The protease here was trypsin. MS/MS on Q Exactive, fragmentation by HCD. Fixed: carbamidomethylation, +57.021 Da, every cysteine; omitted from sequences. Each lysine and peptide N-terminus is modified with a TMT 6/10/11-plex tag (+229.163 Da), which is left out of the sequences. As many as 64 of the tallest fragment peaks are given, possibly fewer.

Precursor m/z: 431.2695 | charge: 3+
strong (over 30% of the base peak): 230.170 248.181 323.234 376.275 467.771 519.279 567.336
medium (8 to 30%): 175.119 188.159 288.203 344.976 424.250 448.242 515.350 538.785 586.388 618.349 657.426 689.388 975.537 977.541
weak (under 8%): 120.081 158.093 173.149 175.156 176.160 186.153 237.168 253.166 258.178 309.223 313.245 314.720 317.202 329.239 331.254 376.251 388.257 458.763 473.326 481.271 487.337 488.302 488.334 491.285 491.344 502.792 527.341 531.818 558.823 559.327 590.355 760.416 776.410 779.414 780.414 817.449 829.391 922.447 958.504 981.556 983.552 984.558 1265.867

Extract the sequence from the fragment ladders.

The precursor sits at m/z 431.2695 with charge 3+, so the neutral mass is 1290.787 Da.

b series, reading in from the N-terminus, initial value a proton (1.007):
b1 317.202: +316.195 = S with the terminal +229.16
b2 448.242: +131.040 = M
b3 519.279: +71.037 = A
b4 618.349: +99.070 = V
b5 689.388: +71.039 = A
b6 760.416: +71.028 = A
The last b ion falls 513.37 short of MH+ minus water, which corresponds to a gap that fits K(+229.16) + R (order open)

So far the sequence reads SMAVAA{513.37}, with masses in place of the unread parts.

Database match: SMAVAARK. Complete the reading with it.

Gap 513.37 -> RK[+229.1629] (513.359)
Total: 1290.785 Da calculated, 1290.787 Da from the precursor.

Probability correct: 0.99
Fragment assignments: {"376.275": "y1", "488.302": "y7 2+", "317.202": "b1", "448.242": "b2", "519.279": "b3", "618.349": "b4", "689.388": "b5", "760.416": "b6", "458.763": "b7 2+", "515.350": "y2-NH3", "258.178": "y2-NH3 2+", "586.388": "y3-NH3", "657.426": "y4-NH3", "491.285": "a3", "590.355": "a4", "230.170": "whole tag"}